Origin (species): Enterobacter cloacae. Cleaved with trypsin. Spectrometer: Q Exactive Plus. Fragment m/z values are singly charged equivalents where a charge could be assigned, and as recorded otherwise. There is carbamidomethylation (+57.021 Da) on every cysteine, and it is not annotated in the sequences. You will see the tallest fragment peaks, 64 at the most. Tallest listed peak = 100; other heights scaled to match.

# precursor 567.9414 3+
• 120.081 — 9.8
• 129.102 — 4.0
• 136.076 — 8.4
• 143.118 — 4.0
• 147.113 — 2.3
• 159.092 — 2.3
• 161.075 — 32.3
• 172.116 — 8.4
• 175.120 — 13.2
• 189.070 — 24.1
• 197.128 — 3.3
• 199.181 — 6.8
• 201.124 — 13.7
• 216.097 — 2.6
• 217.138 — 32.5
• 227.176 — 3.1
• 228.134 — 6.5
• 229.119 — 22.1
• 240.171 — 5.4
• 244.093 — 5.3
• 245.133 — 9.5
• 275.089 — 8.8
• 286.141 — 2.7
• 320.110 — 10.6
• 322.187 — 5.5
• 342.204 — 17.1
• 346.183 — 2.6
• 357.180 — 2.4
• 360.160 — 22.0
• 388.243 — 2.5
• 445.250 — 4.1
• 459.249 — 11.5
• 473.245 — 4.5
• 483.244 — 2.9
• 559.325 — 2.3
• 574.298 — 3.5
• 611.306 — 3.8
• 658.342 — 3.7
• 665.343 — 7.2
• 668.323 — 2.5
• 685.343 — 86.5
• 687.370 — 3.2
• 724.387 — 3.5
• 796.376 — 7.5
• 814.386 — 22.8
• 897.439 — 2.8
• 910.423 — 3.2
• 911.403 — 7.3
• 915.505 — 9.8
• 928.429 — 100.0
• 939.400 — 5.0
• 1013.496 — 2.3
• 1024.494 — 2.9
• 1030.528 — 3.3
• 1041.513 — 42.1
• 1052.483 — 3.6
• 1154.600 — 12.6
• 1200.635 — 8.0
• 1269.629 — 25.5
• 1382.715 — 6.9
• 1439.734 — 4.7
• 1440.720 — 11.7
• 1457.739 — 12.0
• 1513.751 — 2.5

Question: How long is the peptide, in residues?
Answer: The peptide has 14 residues.

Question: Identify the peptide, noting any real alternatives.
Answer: GMMLDLINEPEHFR
Confidence: confident
Alternative assignments: none

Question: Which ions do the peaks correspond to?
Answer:
m/z 928.429: y7
m/z 685.343: y5
m/z 1041.513: y8
m/z 217.138: internal ML-CO
m/z 161.075: a2
m/z 1269.629: y10
m/z 189.070: b2
m/z 814.386: y6
m/z 229.119: internal LD
m/z 360.160: internal MLD
m/z 342.204: internal LDL
m/z 201.124: internal LD-CO
m/z 175.120: y1
m/z 1154.600: y9
m/z 459.249: y3
m/z 320.110: b3
m/z 120.081: F immonium
m/z 245.133: internal ML
m/z 796.376: y6-H2O
m/z 911.403: y7-NH3
m/z 1382.715: y11
m/z 199.181: internal LI-CO
m/z 228.134: internal IN
m/z 322.187: y2
m/z 244.093: internal NE
m/z 473.245: internal MLDL
m/z 910.423: y7-H2O
m/z 227.176: internal LI
m/z 1024.494: y8-NH3
m/z 216.097: internal NE-CO
m/z 668.323: y5-NH3
m/z 1513.751: y12
m/z 357.180: internal INE

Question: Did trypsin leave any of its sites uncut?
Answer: It has none.

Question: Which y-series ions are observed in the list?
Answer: y1, y2, y3, y5, y6, y7, y8, y9, y10, y11 and y12.